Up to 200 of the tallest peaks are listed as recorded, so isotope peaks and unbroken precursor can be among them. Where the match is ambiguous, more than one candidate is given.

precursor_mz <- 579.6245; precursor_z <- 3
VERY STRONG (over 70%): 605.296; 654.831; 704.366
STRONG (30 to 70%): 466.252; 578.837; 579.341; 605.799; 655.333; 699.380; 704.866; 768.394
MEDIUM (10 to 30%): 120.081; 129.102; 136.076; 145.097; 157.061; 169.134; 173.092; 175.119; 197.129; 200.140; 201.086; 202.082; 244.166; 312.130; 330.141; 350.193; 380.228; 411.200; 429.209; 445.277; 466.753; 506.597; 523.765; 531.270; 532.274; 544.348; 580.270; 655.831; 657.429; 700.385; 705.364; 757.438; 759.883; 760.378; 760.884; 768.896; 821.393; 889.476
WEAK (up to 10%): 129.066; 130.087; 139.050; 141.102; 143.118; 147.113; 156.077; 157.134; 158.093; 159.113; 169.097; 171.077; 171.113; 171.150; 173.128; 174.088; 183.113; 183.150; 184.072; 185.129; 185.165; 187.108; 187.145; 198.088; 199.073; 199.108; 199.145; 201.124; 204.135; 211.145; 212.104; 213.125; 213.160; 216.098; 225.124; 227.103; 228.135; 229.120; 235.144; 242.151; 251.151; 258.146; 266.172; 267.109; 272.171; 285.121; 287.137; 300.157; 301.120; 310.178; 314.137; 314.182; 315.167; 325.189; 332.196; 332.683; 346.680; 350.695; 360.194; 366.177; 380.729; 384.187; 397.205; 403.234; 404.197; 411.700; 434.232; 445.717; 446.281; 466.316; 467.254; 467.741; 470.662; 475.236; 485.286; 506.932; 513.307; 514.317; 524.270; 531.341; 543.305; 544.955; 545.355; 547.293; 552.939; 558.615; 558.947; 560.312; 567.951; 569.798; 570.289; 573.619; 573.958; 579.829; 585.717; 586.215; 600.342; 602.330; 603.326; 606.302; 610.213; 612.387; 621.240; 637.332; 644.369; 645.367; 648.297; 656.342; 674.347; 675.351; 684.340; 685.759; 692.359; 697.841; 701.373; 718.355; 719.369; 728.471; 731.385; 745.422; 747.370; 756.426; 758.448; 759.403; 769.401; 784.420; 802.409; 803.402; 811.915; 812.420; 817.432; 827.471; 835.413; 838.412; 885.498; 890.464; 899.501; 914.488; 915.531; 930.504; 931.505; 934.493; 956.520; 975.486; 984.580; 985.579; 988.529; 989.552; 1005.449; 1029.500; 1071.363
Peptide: (+57.02)-GSQVVYDGDLDSLRR (0.70)
Neutral mass: 1735.852 Da
Assigned peaks: imm Y at 136.076; y1-NH3 at 158.093; internal VV-CO at 171.150; internal SL-CO at 173.128; a2 at 174.088; y1 at 175.119; internal SL-H2O at 183.113; b2-H2O at 184.072; internal SQ-H2O at 198.088; internal VV at 199.145; internal QV-CO at 200.140; internal SL at 201.124; b2 at 202.082; internal SQ at 216.098; internal QV at 228.135; internal DL at 229.120; y4++ at 266.172; b3-H2O at 312.130; internal SQV at 315.167; b3 at 330.141; y6++ at 380.228; y6++ iso1 at 380.729; b4-H2O at 411.200; b4 at 429.209; y8++ at 466.252; y8++ iso1 at 466.753; y8++ iso2 at 467.254; y9++ at 523.765; y9++ iso1 at 524.270; y4 at 531.341; p-H2O+++ at 573.619; p-H2O+++ iso1 at 573.958; y10++ at 605.296; y10++ iso1 at 605.799; y10++ iso2 at 606.302; y11++ at 654.831; y11++ iso1 at 655.333; y11++ iso2 at 655.831; y12++ at 704.366; y12++ iso1 at 704.866; y12++ iso2 at 705.364; y13-NH3++ at 759.883; y13-NH3++ iso1 at 760.378; y13-NH3++ iso2 at 760.884; y13++ at 768.394; y13++ iso1 at 768.896; y13++ iso2 at 769.401; y14++ at 811.915; y14++ iso1 at 812.420; y9-NH3 at 1029.500

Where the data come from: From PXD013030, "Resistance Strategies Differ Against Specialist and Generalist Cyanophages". Sample conditions: organism: Synechococcus; treatment: cyanophage infection. Enzyme: trypsin. Instrument used: Q Exactive. Fragmentation used: HCD.